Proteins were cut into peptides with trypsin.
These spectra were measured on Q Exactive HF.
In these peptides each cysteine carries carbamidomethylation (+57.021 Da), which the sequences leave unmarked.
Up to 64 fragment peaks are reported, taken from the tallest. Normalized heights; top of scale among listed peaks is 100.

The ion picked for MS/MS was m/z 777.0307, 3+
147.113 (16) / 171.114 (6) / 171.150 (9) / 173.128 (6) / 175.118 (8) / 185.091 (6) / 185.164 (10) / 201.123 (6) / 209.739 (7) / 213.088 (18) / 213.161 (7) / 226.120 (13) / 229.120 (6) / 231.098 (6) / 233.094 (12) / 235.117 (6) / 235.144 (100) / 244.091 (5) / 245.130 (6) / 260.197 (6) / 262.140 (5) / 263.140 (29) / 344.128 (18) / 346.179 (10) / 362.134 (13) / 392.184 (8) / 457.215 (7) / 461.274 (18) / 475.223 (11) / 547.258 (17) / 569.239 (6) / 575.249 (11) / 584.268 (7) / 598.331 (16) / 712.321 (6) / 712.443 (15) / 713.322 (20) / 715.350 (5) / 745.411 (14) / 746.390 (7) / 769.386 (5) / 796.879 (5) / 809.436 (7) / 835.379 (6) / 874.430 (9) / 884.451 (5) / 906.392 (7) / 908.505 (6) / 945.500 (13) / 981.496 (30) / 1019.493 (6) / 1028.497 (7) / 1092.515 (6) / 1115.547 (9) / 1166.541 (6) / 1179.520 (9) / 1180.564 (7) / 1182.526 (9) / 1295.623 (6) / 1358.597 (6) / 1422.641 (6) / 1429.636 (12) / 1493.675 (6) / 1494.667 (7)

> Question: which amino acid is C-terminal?
Lysine, symbol K.

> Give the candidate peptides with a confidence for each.
YVETMLVADQSM(ox)AEFHGSGLK
Confidence: almost certain

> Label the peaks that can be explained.
147.11 -> y1+, 235.14 -> a2+, 245.13 -> b2-H2O+, 260.20 -> y2+, 263.14 -> b2+, 346.18 -> int(TML), 392.18 -> b3+, 461.27 -> y5+, 475.22 -> b4-H2O+, 598.33 -> y6+, 745.41 -> y7+, 796.88 -> y15++, 874.43 -> y8+, 1092.52 -> y10+, 1115.55 -> y11-CH4SO+, 1422.64 -> y13+, 1493.68 -> y14+, 1494.67 -> y14+ M+1

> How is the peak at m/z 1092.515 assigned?
At m/z 1092.515: y10+, corresponding to the last 10 residues (MAEFHGSGLK), charge 1+.